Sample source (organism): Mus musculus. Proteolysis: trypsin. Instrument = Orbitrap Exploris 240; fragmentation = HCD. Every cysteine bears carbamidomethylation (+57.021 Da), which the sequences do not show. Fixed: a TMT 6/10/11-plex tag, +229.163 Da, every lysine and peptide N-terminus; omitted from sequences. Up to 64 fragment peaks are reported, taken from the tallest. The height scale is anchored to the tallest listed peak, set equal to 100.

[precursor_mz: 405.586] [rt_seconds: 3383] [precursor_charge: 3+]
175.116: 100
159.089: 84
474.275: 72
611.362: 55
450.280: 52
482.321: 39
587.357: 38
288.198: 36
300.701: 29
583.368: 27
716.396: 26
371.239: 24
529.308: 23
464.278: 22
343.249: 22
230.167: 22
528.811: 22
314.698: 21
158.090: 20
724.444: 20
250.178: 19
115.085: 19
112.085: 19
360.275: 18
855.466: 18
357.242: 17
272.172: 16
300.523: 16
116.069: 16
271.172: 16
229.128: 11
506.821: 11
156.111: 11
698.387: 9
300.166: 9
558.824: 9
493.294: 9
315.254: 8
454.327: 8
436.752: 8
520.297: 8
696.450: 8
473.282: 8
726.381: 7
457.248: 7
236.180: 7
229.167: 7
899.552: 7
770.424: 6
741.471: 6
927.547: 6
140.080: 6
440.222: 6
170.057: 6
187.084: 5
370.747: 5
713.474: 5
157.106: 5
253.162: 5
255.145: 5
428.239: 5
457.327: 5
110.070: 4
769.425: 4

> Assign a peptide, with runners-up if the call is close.
LRELWLR
Reliability: 99%

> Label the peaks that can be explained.
175.12,y1
288.20,y2
474.28,y3
587.36,y4
716.40,y5
436.75,y6++
343.25,b1
250.18,b2++
314.70,b3++
741.47,b4
371.24,b4++
927.55,b5
464.28,b5++
157.11,y1-H2O
158.09,y1-NH3
271.17,y2-NH3
457.25,y3-NH3
229.13,y3-NH3++
698.39,y5-H2O
855.47,y6-NH3
428.24,y6-NH3++
482.32,b2-NH3
611.36,b3-NH3
724.44,b4-NH3
315.25,a1
713.47,a4
899.55,a5
272.17,internal LW-CO
300.17,internal LW
112.09,R-NH3 immonium
159.09,W immonium
230.17,tag ion

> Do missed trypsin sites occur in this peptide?
Total missed: 1 (after R2).